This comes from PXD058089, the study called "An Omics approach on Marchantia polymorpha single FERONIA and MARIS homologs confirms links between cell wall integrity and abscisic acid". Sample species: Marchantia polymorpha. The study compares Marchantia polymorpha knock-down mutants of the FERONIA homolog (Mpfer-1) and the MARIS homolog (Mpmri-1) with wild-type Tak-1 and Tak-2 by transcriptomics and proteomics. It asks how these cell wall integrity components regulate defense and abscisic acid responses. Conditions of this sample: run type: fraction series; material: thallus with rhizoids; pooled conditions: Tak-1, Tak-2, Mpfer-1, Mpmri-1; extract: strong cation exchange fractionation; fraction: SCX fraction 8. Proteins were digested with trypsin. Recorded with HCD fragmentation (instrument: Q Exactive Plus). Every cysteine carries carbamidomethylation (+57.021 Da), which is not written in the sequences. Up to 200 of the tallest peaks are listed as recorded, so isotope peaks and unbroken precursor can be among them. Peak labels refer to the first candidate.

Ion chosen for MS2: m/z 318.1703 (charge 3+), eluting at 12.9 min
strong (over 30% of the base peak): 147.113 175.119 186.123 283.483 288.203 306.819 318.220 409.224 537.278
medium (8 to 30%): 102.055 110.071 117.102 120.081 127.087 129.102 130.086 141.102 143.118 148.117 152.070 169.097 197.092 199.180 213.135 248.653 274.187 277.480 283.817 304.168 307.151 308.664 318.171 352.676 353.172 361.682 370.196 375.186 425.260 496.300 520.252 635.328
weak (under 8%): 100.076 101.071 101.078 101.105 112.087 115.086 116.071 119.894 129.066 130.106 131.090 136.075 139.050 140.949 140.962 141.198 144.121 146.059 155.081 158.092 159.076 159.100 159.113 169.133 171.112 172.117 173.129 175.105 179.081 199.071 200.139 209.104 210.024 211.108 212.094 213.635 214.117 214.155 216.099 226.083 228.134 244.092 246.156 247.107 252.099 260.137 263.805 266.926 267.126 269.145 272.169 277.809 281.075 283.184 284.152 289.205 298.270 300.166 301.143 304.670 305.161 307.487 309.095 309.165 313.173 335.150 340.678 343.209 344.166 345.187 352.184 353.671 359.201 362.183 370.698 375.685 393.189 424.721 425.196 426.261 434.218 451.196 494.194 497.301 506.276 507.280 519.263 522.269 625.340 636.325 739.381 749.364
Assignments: 102.055 -> Imm-E | 110.071 -> Imm-H | 112.087 -> Imm-R-NH3 | 158.092 -> y1-NH3 | 175.119 -> y1 | 186.123 -> a2 | 197.092 -> b2-NH3 | 213.135 -> y3^2 | 213.635 -> y3^2 iso1 | 214.117 -> b2 | 248.653 -> y4^2 | 288.203 -> y2 | 289.205 -> y2 iso1 | 300.166 -> a3 | 304.168 -> y5-H2O^2 | 304.670 -> y5-H2O^2 iso1 | 313.173 -> y5^2 | 318.171 -> precursor^3 | 361.682 -> y6-NH3^2 | 362.183 -> y6-NH3^2 iso1 | 370.196 -> y6^2 | 370.698 -> y6^2 iso1 | 425.260 -> y3 | 426.261 -> y3 iso1 | 496.300 -> y4 | 497.301 -> y4 iso1 | 625.340 -> y5 | 739.381 -> y6
Possible sequences:
1) NVNEAHLR (confident, 99%)
Modified residues: none; Monoisotopic mass: 951.4886 Da; Error: +0.5 ppm; Explained intensity: 30%; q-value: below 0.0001; Stretches of unproven order: N1-V2